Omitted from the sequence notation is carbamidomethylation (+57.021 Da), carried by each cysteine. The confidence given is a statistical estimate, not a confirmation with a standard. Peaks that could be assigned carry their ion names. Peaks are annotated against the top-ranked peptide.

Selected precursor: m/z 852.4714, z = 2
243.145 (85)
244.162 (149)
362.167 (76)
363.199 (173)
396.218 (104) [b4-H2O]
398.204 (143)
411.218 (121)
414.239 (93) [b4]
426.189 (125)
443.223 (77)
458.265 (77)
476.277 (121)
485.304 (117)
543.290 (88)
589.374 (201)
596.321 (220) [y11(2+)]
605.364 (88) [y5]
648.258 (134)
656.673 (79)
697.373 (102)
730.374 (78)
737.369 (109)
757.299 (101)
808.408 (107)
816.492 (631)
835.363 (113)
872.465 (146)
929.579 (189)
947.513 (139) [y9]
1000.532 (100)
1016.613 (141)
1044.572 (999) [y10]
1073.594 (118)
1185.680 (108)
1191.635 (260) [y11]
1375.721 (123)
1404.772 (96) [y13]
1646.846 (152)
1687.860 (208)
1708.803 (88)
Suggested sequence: TVVNVFPGGLDLMTLK, probability 90%
Mods: none | Formula: C78H130N18O22S | Monoisotopic mass: 1702.9328 Da | Error: -2.7 ppm | Bond coverage: 6 of 15 | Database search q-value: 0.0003 | Protein match: Platelet-activating factor acetylhydrolase 2, cytoplasmic (Pafah2, Q8VDG7) | Protein positions: 205-220 | Protein's organism: Mus musculus | Stretches of unproven order: T1-V3, G8-D11, L12-K16

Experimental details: The biological source of the sample is Mus musculus. Sample conditions: material: sperm from caudal epididymis; time: 8 weeks old; multiplexed genotypes: Tmem232 knockout and wild type. Proteolytic enzyme: trypsin. Acquisition was done on timsTOF Pro. Peaks come from MaxQuant's processed lists, in which most multiply charged fragments are given as 1+.